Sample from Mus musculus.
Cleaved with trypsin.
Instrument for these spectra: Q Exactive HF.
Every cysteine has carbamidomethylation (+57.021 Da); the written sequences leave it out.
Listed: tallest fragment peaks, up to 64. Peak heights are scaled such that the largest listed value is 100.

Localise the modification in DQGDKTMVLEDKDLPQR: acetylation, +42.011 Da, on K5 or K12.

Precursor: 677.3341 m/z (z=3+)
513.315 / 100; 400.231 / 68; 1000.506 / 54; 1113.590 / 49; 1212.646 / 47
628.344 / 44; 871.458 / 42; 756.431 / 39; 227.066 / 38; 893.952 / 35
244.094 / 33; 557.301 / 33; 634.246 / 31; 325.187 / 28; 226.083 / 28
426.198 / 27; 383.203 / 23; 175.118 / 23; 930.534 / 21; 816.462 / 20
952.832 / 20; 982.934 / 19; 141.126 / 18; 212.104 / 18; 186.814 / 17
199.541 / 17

It is K5, and not K12, that fits y8 at 1000.506, y9 at 1113.590 and y10 at 1212.646. DQGDK(+42.01)TMVLEDKDLPQR, modified at K5.

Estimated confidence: 0.99
Peak labels: 513.315 is y4, 400.231 is y3, 1000.506 is y8, 1113.590 is y9, 1212.646 is y10, 628.344 is y5, 871.458 is y7, 756.431 is y6, 227.066 is b2-NH3, 893.952 is y15 2+, 244.094 is b2, 557.301 is y9 2+, 226.083 is b2-H2O, 383.203 is y3-NH3, 175.118 is y1